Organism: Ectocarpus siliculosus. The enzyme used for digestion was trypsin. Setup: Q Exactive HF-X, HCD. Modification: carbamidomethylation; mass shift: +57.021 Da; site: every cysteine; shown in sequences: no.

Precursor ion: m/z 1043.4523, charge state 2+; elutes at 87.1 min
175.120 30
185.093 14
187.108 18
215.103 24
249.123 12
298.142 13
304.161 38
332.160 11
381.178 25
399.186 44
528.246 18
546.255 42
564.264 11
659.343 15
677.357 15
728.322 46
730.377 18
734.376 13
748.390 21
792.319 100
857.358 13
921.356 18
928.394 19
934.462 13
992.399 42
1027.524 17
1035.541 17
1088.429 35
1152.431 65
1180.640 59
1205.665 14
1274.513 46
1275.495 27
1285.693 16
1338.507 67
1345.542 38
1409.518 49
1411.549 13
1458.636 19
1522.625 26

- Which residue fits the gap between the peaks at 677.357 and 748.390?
  The observed gap, 71.033, agrees with the residue mass of alanine (A), 71.037.

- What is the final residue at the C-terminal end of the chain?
  It is arginine (R).

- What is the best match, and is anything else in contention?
  DVTTFLAWCAEPEM(+15.99)DER - firm, 99%

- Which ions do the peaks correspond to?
  y1+ = 175.120 | a2+ = 187.108 | b2+ = 215.103 | int(TF) = 249.123 | b3-H2O+ = 298.142 | y2+ = 304.161 | b4-H2O+ = 399.186 | b5-H2O+ = 546.255 | b5+ = 564.264 | b6-H2O+ = 659.343 | b6+ = 677.357 | y6-CH4SO+ = 728.322 | b7-H2O+ = 730.377 | b7+ = 748.390 | y6+ = 792.319 | y7-CH4SO+ = 857.358 | y7+ = 921.356 | y8-CH4SO+ = 928.394 | b8+ = 934.462 | y8+ = 992.399 | y9-CH4SO+ = 1088.429 | y9+ = 1152.431 | y10-CH4SO+ = 1274.513 | y10+ = 1338.507 | y11-CH4SO+ = 1345.542 | y11+ = 1409.518 | y12-CH4SO+ = 1458.636 | y12+ = 1522.625

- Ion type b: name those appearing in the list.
  b2, b5, b6, b7 and b8.

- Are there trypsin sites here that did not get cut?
  No, none.

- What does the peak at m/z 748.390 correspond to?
  The m/z 748.390 peak is b7+, meaning the first 7 residues (DVTTFLA), charge 1+.